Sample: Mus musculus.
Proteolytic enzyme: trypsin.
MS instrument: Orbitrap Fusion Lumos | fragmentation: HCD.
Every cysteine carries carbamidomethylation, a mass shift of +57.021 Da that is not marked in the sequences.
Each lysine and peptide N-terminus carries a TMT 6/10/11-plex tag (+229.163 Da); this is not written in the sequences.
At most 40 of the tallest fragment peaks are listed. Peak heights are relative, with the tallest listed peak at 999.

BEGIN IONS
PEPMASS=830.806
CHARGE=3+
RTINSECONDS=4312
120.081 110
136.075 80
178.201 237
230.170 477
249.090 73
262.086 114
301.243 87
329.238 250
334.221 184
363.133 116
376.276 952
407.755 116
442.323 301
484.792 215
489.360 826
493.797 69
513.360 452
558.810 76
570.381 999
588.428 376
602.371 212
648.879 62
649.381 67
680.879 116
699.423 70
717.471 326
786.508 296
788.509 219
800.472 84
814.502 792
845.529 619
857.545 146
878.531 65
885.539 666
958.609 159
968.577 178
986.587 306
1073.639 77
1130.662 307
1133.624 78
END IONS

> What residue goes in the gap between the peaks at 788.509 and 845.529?
They sit 57.020 apart, and that matches glycine (G) (residue mass 57.021).

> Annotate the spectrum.
376.276 is y1 +K | 489.360 is y2 +I | 588.428 is y3 +V | 717.471 is y4 +E | 788.509 is y5 +A | 845.529 is y6 +G | 958.609 is y7 +L | 1073.639 is y8 +D | 1130.662 is y9 +G | 329.238 is b1 +V | 442.323 is b2 +L | 513.360 is b3 +A | 570.381 is b4 +G | 814.502 is b6 +PF | 885.539 is b7 +A | 986.587 is b8 +T | 1133.624 is b9 +M[Oxidation] | 968.577 is b8-H2O | 301.243 is a1 | 786.508 is a6 | 857.545 is a7 | 249.090 is TM[Oxidation] internal | 262.086 is M[Oxidation]N internal | 363.133 is TM[Oxidation]N internal | 120.081 is Imm-F | 230.170 is whole tag

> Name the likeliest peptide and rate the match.
- VLAGPFATM[Oxidation]NLGDLGAEVIK, probability 99%

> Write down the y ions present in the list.
y1, y2, y3, y4, y5, y6, y7, y8 and y9.

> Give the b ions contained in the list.
b1, b2, b3, b4, b6, b7, b8 and b9.

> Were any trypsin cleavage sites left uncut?
It has none.